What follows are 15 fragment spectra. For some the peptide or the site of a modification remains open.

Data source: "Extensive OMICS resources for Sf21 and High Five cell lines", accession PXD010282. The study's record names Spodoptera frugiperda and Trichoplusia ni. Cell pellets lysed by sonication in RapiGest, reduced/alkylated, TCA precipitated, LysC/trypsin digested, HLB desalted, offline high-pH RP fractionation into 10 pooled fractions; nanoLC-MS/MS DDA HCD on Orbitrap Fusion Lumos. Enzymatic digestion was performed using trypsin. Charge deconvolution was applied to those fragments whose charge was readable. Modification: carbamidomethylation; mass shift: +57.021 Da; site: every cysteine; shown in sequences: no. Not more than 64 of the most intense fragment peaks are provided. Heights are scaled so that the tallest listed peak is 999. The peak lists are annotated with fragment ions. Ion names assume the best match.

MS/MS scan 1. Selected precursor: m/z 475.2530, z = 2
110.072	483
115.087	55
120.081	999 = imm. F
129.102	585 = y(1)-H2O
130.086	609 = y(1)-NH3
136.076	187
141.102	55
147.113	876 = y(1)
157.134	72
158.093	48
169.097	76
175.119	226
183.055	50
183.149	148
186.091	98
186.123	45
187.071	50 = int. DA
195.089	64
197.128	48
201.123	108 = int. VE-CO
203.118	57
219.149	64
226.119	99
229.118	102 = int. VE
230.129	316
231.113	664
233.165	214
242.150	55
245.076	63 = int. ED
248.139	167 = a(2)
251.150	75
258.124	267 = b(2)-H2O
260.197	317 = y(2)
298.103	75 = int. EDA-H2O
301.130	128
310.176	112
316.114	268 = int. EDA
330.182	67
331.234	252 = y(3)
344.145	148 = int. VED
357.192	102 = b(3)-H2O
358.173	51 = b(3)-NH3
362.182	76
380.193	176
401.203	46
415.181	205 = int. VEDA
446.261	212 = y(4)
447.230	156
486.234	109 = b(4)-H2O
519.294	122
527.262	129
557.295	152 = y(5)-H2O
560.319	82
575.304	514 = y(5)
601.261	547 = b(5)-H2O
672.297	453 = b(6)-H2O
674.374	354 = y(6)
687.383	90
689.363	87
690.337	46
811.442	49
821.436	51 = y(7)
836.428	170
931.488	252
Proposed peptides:
  QFVEDAIK, 99%
PTMs: none | Elemental formula: C43H68N10O14 | Calculated mass: 948.4916 Da | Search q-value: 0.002 | Order not shown by the fragments: none

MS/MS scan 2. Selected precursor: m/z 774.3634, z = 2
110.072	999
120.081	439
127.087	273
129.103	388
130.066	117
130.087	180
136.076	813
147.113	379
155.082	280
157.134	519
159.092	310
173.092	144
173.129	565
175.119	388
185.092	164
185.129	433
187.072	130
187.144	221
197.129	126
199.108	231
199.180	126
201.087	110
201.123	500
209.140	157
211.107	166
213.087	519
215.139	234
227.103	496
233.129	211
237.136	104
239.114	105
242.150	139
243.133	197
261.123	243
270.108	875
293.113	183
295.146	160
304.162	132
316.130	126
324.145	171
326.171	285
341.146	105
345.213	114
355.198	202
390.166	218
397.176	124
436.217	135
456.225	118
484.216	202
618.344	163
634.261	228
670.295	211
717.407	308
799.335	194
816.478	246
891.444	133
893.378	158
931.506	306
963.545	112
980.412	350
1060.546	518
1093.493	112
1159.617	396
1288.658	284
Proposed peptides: unidentified

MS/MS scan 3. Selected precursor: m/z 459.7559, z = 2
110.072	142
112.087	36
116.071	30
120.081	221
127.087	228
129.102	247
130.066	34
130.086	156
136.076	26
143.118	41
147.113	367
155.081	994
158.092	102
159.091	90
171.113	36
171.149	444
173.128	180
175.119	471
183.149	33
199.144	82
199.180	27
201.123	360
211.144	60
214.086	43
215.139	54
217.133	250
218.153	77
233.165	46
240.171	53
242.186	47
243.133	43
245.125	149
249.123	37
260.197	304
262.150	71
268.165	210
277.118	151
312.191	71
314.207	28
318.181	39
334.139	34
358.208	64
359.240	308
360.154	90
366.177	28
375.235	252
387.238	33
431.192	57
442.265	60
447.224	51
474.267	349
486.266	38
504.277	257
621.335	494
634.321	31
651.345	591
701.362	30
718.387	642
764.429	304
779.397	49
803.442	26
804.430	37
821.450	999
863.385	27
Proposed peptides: not identified

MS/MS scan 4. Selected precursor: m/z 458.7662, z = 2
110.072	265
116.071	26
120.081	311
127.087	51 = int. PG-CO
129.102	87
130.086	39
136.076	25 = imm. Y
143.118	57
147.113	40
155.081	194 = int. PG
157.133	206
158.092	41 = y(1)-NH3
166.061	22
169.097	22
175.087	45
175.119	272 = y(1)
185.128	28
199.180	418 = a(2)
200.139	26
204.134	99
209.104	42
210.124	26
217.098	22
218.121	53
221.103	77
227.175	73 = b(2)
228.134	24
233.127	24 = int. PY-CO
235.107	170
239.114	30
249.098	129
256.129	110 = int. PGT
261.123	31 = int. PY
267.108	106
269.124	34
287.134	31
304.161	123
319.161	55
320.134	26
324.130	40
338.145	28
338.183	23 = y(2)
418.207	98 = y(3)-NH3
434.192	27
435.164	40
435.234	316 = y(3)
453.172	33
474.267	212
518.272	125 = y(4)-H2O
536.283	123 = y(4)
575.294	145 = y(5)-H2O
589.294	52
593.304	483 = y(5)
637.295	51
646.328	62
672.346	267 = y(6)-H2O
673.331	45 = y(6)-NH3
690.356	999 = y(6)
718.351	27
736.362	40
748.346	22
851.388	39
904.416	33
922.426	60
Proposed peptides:
  LLPGTPYR, 98%
PTMs: none | Elemental formula: C43H69N11O11 | Calculated mass: 915.5178 Da | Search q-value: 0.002 | Order not shown by the fragments: none

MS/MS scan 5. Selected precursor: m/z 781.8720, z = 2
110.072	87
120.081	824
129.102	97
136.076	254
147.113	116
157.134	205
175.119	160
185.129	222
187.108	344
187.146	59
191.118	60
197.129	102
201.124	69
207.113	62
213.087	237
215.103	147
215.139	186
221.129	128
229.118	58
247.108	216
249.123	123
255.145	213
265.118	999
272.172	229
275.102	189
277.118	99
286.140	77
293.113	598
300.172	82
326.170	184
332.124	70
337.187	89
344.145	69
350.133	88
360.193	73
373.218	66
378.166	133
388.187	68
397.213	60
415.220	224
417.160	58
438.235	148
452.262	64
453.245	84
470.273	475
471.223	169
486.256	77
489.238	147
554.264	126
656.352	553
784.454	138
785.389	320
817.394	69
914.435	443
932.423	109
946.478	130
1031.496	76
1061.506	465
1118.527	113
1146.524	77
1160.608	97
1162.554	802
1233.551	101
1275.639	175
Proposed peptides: no confident match

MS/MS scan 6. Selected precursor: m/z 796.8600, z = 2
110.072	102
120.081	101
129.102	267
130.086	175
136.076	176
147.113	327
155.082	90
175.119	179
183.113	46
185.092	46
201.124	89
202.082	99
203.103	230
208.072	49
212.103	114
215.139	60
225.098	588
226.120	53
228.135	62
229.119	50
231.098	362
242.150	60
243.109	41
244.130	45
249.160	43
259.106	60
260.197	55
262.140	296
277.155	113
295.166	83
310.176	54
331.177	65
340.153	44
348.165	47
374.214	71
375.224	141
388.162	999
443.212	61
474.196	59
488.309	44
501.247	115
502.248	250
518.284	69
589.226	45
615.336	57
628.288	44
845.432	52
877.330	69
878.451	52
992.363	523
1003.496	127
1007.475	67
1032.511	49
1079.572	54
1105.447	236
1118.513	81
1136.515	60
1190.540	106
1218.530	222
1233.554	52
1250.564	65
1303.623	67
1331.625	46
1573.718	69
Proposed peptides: not identified

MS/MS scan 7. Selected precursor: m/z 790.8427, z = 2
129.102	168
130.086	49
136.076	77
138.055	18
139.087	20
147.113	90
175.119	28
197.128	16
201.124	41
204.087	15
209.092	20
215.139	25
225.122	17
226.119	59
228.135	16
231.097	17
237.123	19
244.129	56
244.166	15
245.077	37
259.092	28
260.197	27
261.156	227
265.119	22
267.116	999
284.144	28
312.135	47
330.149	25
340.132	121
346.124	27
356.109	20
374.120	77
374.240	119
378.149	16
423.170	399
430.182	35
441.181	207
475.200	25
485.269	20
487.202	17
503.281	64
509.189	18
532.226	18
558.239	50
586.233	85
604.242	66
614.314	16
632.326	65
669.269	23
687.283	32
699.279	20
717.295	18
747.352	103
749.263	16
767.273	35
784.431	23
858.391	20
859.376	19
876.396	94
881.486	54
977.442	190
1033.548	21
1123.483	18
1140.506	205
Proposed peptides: unidentified

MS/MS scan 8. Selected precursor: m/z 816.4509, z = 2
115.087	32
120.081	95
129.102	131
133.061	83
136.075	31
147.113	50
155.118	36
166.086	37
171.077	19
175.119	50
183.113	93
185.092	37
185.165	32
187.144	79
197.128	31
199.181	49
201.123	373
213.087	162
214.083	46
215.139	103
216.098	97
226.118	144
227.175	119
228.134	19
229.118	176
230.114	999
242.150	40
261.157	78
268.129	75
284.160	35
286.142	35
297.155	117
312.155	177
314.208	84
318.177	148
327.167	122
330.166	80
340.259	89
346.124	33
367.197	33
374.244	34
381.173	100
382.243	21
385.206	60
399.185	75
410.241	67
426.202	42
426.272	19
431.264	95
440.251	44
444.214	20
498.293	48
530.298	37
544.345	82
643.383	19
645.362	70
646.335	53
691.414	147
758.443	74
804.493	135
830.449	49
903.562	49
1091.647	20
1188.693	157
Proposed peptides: unknown

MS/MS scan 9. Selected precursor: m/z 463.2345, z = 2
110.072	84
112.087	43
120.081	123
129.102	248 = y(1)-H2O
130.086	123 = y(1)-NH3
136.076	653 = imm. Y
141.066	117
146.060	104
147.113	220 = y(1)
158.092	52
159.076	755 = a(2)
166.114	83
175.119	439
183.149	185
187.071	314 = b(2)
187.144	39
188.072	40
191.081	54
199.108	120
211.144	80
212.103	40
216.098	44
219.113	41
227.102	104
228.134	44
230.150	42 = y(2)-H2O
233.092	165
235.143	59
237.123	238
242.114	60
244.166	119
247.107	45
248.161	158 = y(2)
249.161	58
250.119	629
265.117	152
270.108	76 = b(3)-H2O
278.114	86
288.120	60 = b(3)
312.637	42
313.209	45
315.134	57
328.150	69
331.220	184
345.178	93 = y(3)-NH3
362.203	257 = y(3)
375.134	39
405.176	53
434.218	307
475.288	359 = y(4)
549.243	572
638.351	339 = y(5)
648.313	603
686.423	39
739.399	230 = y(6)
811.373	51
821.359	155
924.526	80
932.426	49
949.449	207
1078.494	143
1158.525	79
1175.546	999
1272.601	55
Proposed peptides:
  DATYLNTK, 95%
PTMs: none | Elemental formula: C40H64N10O15 | Calculated mass: 924.4553 Da | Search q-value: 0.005 | Order not shown by the fragments: D1-A2

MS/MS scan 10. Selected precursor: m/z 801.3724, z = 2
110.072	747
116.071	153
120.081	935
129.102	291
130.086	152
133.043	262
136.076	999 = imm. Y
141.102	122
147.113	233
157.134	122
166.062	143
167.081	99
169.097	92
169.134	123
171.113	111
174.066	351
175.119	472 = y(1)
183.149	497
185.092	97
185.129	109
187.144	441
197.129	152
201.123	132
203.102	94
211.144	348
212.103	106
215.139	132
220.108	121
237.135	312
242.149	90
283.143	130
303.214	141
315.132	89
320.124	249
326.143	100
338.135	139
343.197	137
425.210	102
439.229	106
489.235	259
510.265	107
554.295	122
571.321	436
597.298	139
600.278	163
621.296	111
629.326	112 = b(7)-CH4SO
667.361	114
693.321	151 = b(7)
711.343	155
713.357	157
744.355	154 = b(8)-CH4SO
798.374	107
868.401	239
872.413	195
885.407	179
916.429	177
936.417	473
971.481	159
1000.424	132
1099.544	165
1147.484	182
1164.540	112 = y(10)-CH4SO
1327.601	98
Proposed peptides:
  KASSTAM[+15.9949]DVWYGNR, 40%

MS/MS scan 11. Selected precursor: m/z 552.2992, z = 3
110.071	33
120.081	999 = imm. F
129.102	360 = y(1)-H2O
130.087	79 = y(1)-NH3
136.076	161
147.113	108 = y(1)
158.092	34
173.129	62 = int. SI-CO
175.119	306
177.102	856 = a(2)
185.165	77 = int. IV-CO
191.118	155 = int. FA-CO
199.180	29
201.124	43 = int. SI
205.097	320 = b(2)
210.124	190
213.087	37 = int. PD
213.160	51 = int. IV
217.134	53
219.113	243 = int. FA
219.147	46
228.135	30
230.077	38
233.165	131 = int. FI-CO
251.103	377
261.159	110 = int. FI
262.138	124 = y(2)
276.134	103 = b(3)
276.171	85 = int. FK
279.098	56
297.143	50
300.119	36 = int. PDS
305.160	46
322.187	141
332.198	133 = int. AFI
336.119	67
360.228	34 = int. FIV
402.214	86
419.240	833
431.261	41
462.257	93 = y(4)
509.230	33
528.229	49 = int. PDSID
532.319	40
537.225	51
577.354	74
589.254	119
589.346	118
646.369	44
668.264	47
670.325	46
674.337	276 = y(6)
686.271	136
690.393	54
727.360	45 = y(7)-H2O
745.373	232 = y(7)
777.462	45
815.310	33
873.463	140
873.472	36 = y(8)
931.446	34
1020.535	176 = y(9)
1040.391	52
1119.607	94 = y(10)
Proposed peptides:
  GFAFIVFKAPDSIDK, 99%
PTMs: none | Elemental formula: C80H119N17O21 | Calculated mass: 1653.8766 Da | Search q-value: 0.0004 | Order not shown by the fragments: G1-F2, F4-I5, P10-D11, S12-I13

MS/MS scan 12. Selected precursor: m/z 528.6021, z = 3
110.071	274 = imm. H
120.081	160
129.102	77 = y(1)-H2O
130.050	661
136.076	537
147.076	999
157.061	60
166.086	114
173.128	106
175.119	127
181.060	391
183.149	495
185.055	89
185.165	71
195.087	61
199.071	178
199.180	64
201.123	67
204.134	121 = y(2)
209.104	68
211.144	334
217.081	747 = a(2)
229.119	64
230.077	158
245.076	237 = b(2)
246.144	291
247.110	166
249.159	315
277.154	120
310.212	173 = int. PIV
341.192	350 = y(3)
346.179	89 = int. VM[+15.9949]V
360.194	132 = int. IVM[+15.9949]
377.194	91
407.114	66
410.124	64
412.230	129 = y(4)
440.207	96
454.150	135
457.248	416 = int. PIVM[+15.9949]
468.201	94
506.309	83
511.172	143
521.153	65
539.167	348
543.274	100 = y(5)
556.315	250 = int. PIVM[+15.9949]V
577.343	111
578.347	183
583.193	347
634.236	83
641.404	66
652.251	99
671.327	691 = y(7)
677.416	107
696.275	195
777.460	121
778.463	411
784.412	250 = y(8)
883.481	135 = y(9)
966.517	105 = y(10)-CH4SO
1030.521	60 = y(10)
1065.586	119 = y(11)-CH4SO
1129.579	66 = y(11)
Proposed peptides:
  DEPIVM[+15.9949]VIGAMAHGK, 99%
PTMs: oxidation on M6 | Elemental formula: C68H114N18O21S2 | Calculated mass: 1582.7847 Da | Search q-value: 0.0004 | Order not shown by the fragments: D1-E2, P3-I4, G9-A10, G14-K15

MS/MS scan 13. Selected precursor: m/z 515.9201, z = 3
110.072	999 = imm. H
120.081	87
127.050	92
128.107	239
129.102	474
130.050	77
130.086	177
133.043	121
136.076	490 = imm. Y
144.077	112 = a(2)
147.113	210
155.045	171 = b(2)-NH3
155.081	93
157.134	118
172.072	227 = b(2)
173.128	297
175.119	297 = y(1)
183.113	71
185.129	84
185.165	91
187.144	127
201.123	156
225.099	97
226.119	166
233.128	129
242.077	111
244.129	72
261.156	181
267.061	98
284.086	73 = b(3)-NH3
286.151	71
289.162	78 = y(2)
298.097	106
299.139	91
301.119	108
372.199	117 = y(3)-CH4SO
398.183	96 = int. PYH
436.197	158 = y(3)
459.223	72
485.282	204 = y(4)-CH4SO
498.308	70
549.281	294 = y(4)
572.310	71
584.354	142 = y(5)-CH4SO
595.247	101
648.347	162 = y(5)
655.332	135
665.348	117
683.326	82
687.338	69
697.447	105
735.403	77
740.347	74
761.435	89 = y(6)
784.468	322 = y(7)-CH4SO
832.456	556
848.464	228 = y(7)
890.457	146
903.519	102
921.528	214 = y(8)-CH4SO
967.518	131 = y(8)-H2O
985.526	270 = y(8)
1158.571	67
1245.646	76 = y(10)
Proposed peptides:
  NGEPYHSLVIM[+15.9949]NR, 99%
PTMs: oxidation on M11 | Elemental formula: C66H104N20O21S | Calculated mass: 1544.7406 Da | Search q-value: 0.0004 | Order not shown by the fragments: N1-G2, P4-Y5

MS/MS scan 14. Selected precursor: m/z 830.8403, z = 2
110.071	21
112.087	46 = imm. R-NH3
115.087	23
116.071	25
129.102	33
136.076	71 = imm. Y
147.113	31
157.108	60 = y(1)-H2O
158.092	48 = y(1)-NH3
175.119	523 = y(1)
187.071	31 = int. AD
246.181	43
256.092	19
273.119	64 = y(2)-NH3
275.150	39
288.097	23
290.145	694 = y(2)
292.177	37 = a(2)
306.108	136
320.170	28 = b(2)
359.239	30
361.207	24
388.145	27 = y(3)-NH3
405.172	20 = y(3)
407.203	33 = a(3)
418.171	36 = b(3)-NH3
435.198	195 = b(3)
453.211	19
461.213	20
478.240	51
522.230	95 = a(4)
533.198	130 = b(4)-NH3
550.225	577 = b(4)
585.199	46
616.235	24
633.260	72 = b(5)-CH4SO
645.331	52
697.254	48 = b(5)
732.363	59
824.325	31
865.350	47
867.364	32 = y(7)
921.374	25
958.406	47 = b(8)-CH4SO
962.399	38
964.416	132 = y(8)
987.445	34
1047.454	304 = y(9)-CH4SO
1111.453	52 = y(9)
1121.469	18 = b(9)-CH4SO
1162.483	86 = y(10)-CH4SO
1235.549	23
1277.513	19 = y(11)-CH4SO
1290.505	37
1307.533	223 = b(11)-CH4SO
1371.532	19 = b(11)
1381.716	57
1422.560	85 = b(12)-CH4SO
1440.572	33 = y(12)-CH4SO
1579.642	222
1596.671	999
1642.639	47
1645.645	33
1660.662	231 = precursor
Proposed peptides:
  RYDDM[+15.9949]PPMYADDR, 99%
PTMs: oxidation on M5 | Elemental formula: C69H101N19O25S2 | Calculated mass: 1659.6657 Da | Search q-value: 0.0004 | From protein: RNA-binding protein 4.1 isoform X1 (LOC118275408, A0A2H1V535) | Order not shown by the fragments: R1-Y2, P7-A10

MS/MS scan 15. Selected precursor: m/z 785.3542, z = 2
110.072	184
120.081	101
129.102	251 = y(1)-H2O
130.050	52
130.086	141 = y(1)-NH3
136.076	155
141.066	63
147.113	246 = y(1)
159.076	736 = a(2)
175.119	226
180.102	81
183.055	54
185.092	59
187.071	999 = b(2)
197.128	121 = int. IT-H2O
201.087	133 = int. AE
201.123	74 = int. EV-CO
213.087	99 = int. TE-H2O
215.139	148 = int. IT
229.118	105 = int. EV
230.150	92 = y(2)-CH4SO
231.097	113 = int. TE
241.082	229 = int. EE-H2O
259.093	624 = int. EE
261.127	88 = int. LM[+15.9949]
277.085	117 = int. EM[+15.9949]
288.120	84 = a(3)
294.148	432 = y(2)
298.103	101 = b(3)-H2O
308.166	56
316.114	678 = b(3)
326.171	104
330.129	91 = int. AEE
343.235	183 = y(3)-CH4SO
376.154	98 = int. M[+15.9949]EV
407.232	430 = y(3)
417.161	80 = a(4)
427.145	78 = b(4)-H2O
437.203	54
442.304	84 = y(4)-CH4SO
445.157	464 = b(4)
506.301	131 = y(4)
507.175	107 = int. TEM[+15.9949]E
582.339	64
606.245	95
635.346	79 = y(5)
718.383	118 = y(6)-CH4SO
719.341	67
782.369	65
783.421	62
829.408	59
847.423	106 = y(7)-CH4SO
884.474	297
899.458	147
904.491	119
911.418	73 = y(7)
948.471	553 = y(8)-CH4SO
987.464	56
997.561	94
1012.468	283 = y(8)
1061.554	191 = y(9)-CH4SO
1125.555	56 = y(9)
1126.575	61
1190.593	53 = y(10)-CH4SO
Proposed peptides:
  DAEEITEM[+15.9949]EVLM[+15.9949]K, 99%
PTMs: oxidation on M8 and oxidation on M12 | Elemental formula: C64H108N14O27S2 | Calculated mass: 1568.6950 Da | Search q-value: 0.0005 | Order not shown by the fragments: D1-A2, E7-M8